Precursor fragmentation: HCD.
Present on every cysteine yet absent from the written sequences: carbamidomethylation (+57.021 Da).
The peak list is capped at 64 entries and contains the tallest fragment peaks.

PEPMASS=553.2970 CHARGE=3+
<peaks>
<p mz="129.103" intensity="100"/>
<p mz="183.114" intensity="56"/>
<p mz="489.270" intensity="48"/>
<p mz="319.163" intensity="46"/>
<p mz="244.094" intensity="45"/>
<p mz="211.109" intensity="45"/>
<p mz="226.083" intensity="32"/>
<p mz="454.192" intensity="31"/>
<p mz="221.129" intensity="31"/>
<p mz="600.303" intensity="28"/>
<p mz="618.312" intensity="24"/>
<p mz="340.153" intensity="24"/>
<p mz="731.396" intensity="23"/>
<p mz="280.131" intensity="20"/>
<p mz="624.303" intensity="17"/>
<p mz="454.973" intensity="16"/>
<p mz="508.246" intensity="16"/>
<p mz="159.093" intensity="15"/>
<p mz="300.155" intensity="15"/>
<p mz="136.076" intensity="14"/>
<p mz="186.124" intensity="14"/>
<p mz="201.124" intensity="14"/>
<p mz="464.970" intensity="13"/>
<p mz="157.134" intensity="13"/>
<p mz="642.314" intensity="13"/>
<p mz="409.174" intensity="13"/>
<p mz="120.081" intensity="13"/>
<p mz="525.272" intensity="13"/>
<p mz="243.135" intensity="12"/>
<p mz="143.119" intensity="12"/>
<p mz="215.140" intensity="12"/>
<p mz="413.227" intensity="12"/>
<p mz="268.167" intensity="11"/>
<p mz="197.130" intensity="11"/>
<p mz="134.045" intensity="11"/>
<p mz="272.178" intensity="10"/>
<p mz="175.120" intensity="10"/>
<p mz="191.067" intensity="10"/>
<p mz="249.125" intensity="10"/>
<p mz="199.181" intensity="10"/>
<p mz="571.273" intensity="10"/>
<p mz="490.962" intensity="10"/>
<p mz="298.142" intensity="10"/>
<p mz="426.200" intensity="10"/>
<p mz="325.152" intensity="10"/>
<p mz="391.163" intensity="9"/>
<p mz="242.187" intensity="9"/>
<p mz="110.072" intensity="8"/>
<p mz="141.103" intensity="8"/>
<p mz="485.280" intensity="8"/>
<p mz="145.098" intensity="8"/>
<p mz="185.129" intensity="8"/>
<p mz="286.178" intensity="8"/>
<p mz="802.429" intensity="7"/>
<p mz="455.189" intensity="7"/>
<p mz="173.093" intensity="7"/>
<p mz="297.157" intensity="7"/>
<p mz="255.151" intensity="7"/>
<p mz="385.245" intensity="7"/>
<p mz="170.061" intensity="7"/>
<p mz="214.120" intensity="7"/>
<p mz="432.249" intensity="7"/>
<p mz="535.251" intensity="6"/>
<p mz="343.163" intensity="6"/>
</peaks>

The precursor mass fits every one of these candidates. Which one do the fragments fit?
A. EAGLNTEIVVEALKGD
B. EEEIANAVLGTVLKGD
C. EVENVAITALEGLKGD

C, EVENVAITALEGLKGD. b and y ion matches: 5 for A, 4 for B and 10 for C.

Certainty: firm, 99%
Labelled peaks:
- y1, 134.045
- y2, 191.067
- y3, 319.163
- y4, 432.249
- y5, 489.270
- y6, 618.312
- y7, 731.396
- y8, 802.429
- b5, 571.273
- b6, 642.314
- y6-H2O, 600.303
- b2-H2O, 211.109
- b3-H2O, 340.153
- b4-H2O, 454.192
- b6-H2O, 624.303
- a2, 201.124
- internal-AIT-H2O, 268.167
- internal-AIT, 286.178
- internal-LEG, 300.155
- internal-VEN-H2O, 325.152
- internal-VEN, 343.163
- internal-VAIT, 385.245